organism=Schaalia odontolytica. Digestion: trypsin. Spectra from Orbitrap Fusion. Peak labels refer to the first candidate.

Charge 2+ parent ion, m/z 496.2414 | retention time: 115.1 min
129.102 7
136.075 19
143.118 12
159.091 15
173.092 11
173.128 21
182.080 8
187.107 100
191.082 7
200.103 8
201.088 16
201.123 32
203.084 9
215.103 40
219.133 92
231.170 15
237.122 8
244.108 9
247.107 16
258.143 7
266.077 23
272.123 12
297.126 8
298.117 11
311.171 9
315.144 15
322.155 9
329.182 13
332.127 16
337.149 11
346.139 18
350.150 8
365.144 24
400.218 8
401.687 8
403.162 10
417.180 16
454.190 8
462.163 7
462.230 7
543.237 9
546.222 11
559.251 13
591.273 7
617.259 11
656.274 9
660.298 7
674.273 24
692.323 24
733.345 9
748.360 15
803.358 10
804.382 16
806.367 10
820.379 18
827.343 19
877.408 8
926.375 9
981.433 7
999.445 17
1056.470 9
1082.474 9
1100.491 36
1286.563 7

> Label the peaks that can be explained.
  187.11 a2
  201.12 y2-H2O
  215.10 b2
  219.13 y2
  258.14 internal-GVT
  272.12 internal-AEA
  329.18 internal-AGVT
  332.13 internal-MAE
  346.14 b3
  403.16 internal-MAEA
  417.18 b4
  546.22 b5
  617.26 b6
  656.27 b7-H2O

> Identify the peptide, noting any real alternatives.
* DVMAEAGVTV - confident, 99%

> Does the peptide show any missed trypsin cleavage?
None were missed.

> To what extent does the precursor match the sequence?
Error in ppm: -1.0 (calculated m/z 496.2419).

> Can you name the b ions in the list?
b2, b3, b4, b5 and b6.

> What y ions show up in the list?
y2.